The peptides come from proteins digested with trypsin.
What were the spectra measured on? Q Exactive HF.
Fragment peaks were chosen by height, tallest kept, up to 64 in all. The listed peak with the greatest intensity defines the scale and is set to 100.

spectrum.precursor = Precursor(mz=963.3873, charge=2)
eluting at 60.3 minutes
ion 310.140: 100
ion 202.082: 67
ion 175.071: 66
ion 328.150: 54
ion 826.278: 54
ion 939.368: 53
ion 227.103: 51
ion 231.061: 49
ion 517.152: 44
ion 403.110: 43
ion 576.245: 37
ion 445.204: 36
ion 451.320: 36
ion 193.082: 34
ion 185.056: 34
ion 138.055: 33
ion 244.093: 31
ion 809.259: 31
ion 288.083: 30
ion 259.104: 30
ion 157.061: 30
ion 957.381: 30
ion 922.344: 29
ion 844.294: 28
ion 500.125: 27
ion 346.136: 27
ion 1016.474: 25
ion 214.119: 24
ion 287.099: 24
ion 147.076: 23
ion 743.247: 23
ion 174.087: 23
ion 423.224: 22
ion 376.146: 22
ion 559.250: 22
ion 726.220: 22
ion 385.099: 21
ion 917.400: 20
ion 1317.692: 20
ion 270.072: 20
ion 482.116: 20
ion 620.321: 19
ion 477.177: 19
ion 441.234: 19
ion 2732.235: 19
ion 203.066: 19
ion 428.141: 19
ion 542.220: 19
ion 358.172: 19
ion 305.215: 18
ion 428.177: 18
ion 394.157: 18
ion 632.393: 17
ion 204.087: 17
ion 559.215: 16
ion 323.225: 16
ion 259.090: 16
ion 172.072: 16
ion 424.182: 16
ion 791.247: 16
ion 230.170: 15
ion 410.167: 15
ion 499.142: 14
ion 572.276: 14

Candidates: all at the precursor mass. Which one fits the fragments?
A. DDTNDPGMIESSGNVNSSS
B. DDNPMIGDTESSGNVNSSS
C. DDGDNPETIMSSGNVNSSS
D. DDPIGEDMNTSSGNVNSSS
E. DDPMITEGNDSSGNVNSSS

Option: C; peptide: DDGDNPETIMSSGNVNSSS. Compare the matched b and y ions: 3 for A, 3 for B, 9 for C, 3 for D and 3 for E.

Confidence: 99%
Fragment matches: 175.071 (y(2)-H2O), 193.082 (y(2)), 203.066 (a(2)), 231.061 (b(2)), 259.104 (SGN internal), 270.072 (b(3)-H2O), 287.099 (GDN internal), 288.083 (b(3)), 310.140 (PET-H2O internal), 328.150 (PET internal), 346.136 (SSGN internal), 358.172 (SGNV internal), 376.146 (y(4)-H2O), 385.099 (b(4)-H2O), 394.157 (y(4)), 403.110 (b(4)), 441.234 (PETI internal), 499.142 (b(5)-H2O), 500.125 (b(5)-NH3), 517.152 (b(5)), 572.276 (PETIM internal), 726.220 (b(7)-NH3), 743.247 (b(7)), 826.278 (b(8)-H2O), 844.294 (b(8)), 939.368 (b(9)-H2O), 957.381 (b(9))